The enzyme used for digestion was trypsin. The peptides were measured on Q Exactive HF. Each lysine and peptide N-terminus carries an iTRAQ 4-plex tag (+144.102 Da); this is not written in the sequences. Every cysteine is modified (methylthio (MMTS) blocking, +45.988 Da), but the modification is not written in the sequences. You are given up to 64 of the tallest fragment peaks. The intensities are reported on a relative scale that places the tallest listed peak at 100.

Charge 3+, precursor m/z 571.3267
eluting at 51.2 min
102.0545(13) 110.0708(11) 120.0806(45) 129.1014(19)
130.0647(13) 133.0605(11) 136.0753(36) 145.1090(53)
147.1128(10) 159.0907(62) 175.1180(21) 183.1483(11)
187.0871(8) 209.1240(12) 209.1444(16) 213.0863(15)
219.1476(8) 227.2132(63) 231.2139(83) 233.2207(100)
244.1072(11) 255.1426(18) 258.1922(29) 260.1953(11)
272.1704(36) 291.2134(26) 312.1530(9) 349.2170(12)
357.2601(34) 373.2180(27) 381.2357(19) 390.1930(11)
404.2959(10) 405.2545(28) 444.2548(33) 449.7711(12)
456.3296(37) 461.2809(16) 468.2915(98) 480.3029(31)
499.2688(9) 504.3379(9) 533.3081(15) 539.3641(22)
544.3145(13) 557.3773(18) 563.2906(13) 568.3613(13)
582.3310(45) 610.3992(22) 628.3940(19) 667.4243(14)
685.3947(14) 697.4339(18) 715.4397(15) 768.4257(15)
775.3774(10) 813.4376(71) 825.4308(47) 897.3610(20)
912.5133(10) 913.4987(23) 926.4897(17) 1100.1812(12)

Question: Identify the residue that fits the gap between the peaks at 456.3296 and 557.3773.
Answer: Gap 101.0477: threonine (T), residue mass 101.0477.

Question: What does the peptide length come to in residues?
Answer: A total of 15 residues.

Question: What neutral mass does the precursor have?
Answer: 1710.958 Da = 3 × (m/z − 1.00728).

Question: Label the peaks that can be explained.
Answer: 145.1090 (tag ion); 159.0907 (imm W); 175.1180 (y1); 255.1426 (y2-17); 258.1922 (b1); 272.1704 (y2); 357.2601 (b2); 456.3296 (b3); 468.2915 (y4); 499.2688 (y9^2); 539.3641 (b4-18); 557.3773 (b4); 582.3310 (y5); 610.3992 (b5-18); 697.4339 (b6-18); 715.4397 (b6); 768.4257 (y6); 825.4308 (y7); 926.4897 (y8)

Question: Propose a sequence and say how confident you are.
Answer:
1. IVVTASATGWNPVPR, very strong

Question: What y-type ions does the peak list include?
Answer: y1, y2, y4, y5, y6, y7, y8 and y9.

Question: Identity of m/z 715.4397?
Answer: Ion: b6. m/z: 715.4397. Corresponds to the first 6 residues (IVVTAS), charge 1+.

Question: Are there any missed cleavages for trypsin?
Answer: Count: 0.